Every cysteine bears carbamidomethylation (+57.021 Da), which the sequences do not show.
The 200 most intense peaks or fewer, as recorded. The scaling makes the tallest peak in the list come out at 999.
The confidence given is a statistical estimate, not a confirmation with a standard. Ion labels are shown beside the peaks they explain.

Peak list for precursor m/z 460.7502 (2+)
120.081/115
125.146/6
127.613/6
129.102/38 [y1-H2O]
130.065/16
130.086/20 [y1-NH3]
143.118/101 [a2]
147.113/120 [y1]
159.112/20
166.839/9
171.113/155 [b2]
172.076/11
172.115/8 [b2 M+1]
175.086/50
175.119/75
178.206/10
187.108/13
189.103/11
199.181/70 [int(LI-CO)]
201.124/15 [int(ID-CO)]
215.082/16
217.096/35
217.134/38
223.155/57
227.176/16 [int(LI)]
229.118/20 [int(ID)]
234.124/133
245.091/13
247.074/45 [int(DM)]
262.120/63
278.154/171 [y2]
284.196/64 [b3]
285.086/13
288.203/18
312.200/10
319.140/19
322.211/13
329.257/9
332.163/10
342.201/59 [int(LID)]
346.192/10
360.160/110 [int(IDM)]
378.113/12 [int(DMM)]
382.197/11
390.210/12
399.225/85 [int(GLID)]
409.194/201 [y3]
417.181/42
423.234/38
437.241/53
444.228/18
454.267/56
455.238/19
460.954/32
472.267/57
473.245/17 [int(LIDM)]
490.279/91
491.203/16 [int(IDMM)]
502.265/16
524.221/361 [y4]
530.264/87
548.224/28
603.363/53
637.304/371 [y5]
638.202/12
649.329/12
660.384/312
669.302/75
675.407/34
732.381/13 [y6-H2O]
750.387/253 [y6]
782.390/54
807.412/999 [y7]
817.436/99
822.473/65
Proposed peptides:
- LGLIDMMK, 99%
Formula: C40H73N9O11S2
Theoretical neutral mass: 919.4871 Da
Precursor mass error: -1.4 ppm
Intensity explained: 62%
Bond coverage: 7 of 7
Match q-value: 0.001
Precursor neutral mass: 919.486 Da
Residues whose order the peaks leave open: none

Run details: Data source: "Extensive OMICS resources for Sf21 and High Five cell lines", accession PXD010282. Organisms in this study: Spodoptera frugiperda and Trichoplusia ni. Sample details: strain: High Five; material: cells; extract: tryptic peptides, high pH reversed-phase prefractionated; method: MaxQuant Andromeda peak list, HCD FTMS. The peptides come from proteins digested with trypsin. The peak lists were processed by MaxQuant, which moves fragments of known charge to their 1+ m/z.